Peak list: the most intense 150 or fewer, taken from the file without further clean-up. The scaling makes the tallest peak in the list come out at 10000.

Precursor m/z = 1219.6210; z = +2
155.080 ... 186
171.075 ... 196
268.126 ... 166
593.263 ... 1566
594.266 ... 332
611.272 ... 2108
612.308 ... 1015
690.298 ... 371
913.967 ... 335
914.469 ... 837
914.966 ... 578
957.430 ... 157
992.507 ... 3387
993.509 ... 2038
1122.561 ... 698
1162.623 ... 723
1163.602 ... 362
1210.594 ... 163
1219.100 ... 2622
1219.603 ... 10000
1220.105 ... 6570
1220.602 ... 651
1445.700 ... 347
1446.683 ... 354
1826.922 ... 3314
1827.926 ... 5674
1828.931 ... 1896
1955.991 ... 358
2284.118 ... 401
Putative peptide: GPP[+15.9949]GSAGAPGKDGLNGLPGPIGP[+15.9949]P[+15.9949]GPR (prob. 15%); else GPP[+15.9949]GSAGAPGKDGLNGLPGPIGPP[+15.9949]GP[+15.9949]R (prob. 15%)
Observed mass: 2437.227 Da
Peak identities (first sequence):
- 1827.926: b21 13C
- 1826.922: b21
- 611.272: b8
- 1828.931: b21 13C2
- 593.263: b8-H2O
- 612.308: y6
- 1955.991: y21
- 1445.700: b17-NH3
- 913.967: b21++
- 594.266: b8-H2O 13C
- 171.075: int(P[+15.9949]G)
- 155.080: b2
- 268.126: b3
- 1210.594: prec-H2O++

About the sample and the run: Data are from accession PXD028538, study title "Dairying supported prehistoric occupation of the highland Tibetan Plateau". Taxon: Homo sapiens. The digestion used trypsin. Spectra were acquired on Q Exactive.